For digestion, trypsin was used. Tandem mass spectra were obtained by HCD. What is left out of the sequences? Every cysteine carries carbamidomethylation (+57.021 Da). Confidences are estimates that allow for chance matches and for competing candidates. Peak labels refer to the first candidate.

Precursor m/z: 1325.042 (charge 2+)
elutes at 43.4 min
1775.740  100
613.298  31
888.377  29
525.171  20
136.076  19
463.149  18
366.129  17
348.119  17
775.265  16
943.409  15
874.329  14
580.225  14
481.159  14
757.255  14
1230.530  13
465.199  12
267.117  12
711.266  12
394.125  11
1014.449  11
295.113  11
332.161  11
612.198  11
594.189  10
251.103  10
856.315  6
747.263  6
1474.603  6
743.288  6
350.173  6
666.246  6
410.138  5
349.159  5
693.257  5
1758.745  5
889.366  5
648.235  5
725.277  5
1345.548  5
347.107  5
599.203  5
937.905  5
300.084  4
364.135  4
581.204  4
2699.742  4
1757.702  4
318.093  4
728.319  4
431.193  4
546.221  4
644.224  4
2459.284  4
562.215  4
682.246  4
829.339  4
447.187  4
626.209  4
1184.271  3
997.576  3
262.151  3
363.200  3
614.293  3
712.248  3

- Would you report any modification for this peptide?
  No modification to report.

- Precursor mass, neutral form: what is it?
  With 1.00728 as the proton mass, (m/z − 1.00728) × 2 = 2648.069 Da.

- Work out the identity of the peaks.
  262.151 [y2], 363.200 [y3], 613.298 [y5], 728.319 [y6], 943.409 [y9], 1014.449 [y10], 1230.530 [y12], 1345.548 [y13], 1474.603 [y14], 1775.740 [y17], 888.377 [y17 2+], 937.905 [y18 2+], 295.113 [b2], 410.138 [b3], 525.171 [b4], 612.198 [b5], 775.265 [b6], 874.329 [b7], 1757.702 [y17-H2O], 594.189 [b5-H2O], 757.255 [b6-H2O], 856.315 [b7-H2O], 267.117 [a2], 747.263 [a6], 251.103 [int SY], 300.084 [int DDS-H2O], 318.093 [int DDS], 332.161 [int SYV-H2O], 348.119 [int DSY-H2O], 350.173 [int SYV], 366.129 [int DSY], 394.125 [int YDD], 431.193 [int PGFE], 465.199 [int DSYV], 481.159 [int YDDS], 546.221 [int PGFED], 136.076 [Y immonium]

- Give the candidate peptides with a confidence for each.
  {"MYDDSYVPGFEDSEAGSADSYTSR": "very high"}

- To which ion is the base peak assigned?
  Ion y17 is the peak at m/z 1775.740: the last 17 residues (PGFEDSEAGSADSYTSR), charge 1+.

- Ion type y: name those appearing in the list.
  y2, y3, y5, y6, y9, y10, y12, y13, y14, y17 and y18.